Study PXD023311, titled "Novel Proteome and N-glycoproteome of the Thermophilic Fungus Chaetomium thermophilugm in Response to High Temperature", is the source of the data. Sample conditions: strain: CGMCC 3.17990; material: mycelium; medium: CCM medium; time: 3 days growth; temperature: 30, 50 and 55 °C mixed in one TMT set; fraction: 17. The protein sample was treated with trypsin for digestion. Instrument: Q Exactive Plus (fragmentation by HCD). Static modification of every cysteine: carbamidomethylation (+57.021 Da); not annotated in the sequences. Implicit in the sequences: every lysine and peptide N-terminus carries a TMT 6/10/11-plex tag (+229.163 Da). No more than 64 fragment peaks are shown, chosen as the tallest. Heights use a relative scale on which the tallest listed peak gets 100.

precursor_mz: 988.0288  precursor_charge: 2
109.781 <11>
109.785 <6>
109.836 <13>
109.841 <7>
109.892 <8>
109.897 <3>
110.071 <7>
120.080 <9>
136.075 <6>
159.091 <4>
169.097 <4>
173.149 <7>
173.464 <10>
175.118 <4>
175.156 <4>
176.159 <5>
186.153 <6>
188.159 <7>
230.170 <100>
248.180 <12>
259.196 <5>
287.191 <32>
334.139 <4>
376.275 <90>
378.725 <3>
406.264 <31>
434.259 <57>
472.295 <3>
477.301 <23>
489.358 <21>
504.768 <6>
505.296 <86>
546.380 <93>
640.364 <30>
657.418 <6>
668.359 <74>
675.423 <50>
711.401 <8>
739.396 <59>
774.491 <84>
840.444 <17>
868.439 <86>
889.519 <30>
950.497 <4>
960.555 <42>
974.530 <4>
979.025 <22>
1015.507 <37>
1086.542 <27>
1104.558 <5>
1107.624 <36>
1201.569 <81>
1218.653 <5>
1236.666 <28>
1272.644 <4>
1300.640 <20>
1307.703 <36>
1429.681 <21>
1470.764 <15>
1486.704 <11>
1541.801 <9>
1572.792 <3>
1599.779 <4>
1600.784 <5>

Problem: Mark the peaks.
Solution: 120.080 [F immonium]; 136.075 [Y immonium]; 230.170 [whole tag]; 259.196 [a1]; 287.191 [b1]; 334.139 [FAD internal]; 376.275 [y1]; 406.264 [a2]; 434.259 [b2]; 477.301 [a3]; 489.358 [y2]; 505.296 [b3]; 546.380 [y3]; 640.364 [a4]; 657.418 [y4-H2O]; 668.359 [b4]; 675.423 [y4]; 711.401 [a5]; 739.396 [b5]; 774.491 [y5]; 840.444 [a6]; 868.439 [b6]; 889.519 [y6]; 960.555 [y7]; 979.025 [p-H2O^2]; 1015.507 [b7]; 1086.542 [b8]; 1107.624 [y8]; 1201.569 [b9]; 1218.653 [y9-H2O]; 1236.666 [y9]; 1272.644 [a10]; 1300.640 [b10]; 1307.703 [y10]; 1429.681 [b11]; 1470.764 [y11]; 1486.704 [b12]; 1541.801 [y12]; 1599.779 [b13]; 1600.784 [b13 iso1]

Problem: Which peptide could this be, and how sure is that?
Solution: GFAYAEFADVEGLK
Probability correct: 99%
Also possible: none found

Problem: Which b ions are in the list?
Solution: b1, b2, b3, b4, b5, b6, b7, b8, b9, b10, b11, b12 and b13.

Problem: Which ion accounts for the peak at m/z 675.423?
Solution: The ion y4 gives the peak at m/z 675.423; it corresponds to the last 4 residues (EGLK), charge 1+.

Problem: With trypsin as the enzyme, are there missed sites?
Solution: No site was missed.

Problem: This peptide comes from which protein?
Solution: Translation initiation factor 4B-like protein (CTHT_0026950, G0S6U9, Chaetomium thermophilum), residues 116 to 129.